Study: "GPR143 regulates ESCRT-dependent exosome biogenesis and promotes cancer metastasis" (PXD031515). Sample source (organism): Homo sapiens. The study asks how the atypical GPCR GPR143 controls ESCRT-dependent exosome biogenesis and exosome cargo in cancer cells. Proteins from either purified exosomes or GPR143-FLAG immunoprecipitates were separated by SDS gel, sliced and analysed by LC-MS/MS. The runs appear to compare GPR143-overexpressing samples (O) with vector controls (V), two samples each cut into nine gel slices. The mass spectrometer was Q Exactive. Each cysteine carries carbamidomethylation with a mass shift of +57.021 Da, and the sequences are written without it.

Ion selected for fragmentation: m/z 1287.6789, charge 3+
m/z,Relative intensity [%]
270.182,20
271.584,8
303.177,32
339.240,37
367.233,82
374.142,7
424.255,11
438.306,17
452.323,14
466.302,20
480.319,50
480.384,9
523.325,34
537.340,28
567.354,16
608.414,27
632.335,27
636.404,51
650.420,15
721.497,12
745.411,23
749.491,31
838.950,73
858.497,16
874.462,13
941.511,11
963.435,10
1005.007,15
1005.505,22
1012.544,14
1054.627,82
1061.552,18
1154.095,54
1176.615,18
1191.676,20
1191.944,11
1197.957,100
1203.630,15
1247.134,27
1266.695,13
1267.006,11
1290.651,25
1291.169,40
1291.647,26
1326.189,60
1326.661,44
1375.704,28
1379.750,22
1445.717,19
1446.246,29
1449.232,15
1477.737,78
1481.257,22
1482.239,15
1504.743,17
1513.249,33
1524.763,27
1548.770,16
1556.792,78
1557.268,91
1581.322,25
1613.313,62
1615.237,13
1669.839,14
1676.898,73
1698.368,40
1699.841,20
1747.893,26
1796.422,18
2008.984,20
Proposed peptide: LGVPVGILSAGM[+15.9949]VASSVGQICTAPAETSHPVLLTVEQR (0.99)
Mods: oxidation on M12 | Monoisotopic mass: 3860.0176 Da | Species: Homo sapiens | Measured neutral mass: 3860.015 Da | Residues the ladder does not order: L1-V3, G18-Q19, C21-T22, P24-E26, T27-S28, P30-V31, T34-E36, Q37-R38
Matched peaks: 303.18 y2; 632.34 y5; 745.41 y6; 858.50 y7; 1054.63 y9; 1191.68 y10; 1379.75 y12; 1676.90 y15; 838.95 y15 2+; 1747.89 y16; 874.46 y16 2+; 2008.98 y18; 1005.01 y18 2+; 1061.55 y19 2+; 1154.10 y21 2+; 1203.63 y22 2+; 1247.13 y23 2+; 1290.65 y24 2+; 1326.19 y25 2+; 1375.70 y26 2+; 1449.23 y27 2+; 1477.74 y28 2+; 1513.25 y29 2+; 1556.79 y30 2+; 1613.31 y31 2+; 1669.84 y32 2+; 1698.37 y33 2+; 1796.42 y35 2+; 1197.96 y35 3+; 270.18 b3; 367.23 b4; 466.30 b5; 523.33 b6; 636.40 b7; 749.49 b8; 1481.26 y29-CH4SO 2+; 1504.74 y29-NH3 2+; 1524.76 y30-CH4SO 2+; 1581.32 y31-CH4SO 2+; 339.24 a4; 438.31 a5; 608.41 a7; 721.50 a8; 480.32 PVGIL internal; 567.35 PVGILS internal; 1005.51 y18 2+ iso1; 1291.17 y24 2+ iso1; 1557.27 y30 2+ iso1